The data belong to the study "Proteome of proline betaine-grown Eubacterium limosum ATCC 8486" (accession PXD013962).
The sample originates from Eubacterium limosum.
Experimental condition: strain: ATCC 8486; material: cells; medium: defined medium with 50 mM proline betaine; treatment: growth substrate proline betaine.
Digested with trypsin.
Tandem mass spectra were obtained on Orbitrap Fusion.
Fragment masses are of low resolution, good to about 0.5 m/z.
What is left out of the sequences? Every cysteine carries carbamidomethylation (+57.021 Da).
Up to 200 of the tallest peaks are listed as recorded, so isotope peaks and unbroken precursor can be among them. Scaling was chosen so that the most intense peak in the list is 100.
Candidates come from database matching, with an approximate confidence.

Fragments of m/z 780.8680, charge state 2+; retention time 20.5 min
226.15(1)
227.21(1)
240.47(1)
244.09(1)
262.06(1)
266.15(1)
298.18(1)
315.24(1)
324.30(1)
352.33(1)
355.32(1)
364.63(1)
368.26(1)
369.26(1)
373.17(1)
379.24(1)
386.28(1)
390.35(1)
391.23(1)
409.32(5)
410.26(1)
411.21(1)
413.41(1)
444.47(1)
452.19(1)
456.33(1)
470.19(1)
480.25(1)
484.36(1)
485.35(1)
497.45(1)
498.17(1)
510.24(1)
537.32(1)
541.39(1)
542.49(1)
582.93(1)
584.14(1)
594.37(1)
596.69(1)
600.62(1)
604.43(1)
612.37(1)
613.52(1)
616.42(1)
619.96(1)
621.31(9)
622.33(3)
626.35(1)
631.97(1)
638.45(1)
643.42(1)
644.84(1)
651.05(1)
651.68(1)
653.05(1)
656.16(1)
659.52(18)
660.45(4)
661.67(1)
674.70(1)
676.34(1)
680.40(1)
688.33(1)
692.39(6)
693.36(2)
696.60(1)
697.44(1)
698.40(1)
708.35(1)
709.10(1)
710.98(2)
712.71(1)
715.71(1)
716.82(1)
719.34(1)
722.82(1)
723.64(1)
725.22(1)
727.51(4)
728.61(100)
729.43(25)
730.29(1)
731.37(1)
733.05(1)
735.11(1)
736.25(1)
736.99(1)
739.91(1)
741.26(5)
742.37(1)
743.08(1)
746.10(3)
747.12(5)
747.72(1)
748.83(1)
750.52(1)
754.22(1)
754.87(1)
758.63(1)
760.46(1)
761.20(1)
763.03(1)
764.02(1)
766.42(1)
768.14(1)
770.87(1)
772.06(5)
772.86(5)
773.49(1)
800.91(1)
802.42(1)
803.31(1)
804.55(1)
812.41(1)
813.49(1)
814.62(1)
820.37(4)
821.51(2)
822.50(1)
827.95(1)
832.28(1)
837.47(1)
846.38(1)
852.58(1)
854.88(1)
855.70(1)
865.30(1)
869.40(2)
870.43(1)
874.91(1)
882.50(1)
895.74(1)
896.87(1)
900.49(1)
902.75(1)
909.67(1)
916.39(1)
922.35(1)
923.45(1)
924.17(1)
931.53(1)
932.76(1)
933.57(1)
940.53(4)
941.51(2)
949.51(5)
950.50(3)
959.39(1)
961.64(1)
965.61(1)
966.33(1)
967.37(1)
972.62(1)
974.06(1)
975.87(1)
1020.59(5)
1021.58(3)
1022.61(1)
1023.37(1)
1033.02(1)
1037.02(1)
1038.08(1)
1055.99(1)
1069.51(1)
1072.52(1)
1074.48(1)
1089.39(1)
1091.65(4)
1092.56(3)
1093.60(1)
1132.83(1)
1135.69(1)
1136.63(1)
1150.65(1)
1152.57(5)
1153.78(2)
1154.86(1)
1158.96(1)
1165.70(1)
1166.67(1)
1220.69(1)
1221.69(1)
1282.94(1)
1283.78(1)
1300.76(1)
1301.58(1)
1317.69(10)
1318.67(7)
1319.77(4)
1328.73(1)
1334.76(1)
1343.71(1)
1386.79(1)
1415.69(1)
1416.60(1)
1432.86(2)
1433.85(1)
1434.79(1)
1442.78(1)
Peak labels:
- y3, 409.32
- y3 13C, 410.26
- y5, 621.31
- y5 13C, 622.33
- y12^2+, 659.52
- y6, 692.39
- y6 13C, 693.36
- b7, 741.26
- b7 13C, 742.37
- parent-H2O^2+, 772.06
- y7, 820.37
- y7 13C, 821.51
- b9, 940.53
- b9 13C, 941.51
- y8, 949.51
- y8 13C, 950.50
- y10, 1091.65
- y10 13C, 1092.56
- b11, 1152.57
- y12, 1317.69
- y12 13C, 1318.67
Peptide: KDPEAAEQAPDFSR
Assignment confidence: very high, 99%
Modifications: none
Chemical formula: C66H101N19O25
Monoisotopic mass: 1559.7216 Da
Bonds covered: 7 of 13
Observed mass: 1559.721 Da
Order taken from the database: K1-D2, P3-E4, P10-D11, F12-R14